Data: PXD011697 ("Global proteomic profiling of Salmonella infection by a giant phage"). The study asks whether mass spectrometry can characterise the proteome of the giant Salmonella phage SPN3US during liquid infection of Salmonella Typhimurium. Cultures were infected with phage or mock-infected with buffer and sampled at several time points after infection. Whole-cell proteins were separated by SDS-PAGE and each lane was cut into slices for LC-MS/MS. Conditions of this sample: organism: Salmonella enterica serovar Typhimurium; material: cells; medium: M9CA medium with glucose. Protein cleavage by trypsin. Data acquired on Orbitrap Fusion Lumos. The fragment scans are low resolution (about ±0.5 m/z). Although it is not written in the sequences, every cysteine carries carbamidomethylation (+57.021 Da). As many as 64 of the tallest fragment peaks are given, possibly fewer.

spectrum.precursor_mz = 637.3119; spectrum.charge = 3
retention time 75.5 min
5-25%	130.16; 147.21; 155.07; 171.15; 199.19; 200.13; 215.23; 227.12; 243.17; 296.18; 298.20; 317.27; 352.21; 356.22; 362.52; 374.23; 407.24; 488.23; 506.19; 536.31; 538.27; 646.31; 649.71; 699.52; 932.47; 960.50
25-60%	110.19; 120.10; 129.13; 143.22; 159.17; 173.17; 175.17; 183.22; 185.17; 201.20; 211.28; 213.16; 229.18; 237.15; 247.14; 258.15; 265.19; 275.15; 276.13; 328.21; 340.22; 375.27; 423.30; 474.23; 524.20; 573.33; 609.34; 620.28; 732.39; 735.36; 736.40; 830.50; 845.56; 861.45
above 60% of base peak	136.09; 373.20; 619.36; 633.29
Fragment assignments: [(147.21, "y1"), (407.24, "y3"), (536.31, "y4"), (633.29, "y5"), (317.27, "y5++"), (732.39, "y6"), (861.45, "y7"), (932.47, "y8"), (735.36, "y13++"), (213.16, "b2"), (328.21, "b3"), (538.27, "b5"), (129.13, "y1-H2O"), (423.30, "b4-H2O"), (960.50, "b9-H2O"), (185.17, "a2"), (136.09, "imm(Y)")]
What it could be:
#1 LVDLPGYGYAEVPEEMK [secure, 98%]
Molecular formula: C87H132N18O28S | Calculated monoisotopic mass: 1908.9179 Da | Precursor error: -2.1 ppm | Explained intensity: 32% | Bond coverage: 11 of 16